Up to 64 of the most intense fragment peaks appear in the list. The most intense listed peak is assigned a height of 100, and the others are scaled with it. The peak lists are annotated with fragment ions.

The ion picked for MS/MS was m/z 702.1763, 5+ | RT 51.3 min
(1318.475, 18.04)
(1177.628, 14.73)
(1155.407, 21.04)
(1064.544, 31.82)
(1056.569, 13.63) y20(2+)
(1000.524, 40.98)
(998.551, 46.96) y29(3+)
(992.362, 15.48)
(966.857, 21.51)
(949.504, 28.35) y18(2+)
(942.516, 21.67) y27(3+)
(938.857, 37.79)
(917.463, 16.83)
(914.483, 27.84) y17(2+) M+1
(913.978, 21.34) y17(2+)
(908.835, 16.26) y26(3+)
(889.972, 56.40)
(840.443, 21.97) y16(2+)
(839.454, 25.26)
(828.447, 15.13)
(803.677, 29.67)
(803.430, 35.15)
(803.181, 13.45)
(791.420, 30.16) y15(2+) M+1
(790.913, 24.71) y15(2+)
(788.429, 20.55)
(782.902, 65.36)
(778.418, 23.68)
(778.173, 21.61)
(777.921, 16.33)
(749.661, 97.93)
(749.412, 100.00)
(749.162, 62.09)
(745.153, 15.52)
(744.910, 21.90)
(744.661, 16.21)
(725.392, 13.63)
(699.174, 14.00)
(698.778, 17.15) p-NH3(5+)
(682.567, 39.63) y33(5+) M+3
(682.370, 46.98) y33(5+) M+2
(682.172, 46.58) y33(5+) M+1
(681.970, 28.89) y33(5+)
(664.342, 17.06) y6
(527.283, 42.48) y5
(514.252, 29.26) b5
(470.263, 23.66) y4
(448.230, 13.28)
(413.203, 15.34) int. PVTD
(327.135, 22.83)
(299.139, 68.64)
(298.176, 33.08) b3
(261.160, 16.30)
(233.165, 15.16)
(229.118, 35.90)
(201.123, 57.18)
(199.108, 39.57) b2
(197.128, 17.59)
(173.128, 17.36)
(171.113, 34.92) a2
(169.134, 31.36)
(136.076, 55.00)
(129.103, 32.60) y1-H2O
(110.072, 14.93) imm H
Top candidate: TPVTDPATGAVKEKITAFVVERGFGGITHGPPEK
ID confidence: 90%
Theoretical neutral mass: 3505.8569 Da; Backbone bonds with an ion: 14 of 33; Protein's organism: Homo sapiens; Precursor neutral mass: 3505.845 Da; Order not fixed by the main ion series: T4-D5, P6-A7, G9-K14, I15-T16, V20-T28, P31-K34

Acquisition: Organism: Homo sapiens. The protease used was trypsin. The technique used to fragment the peptides was HCD.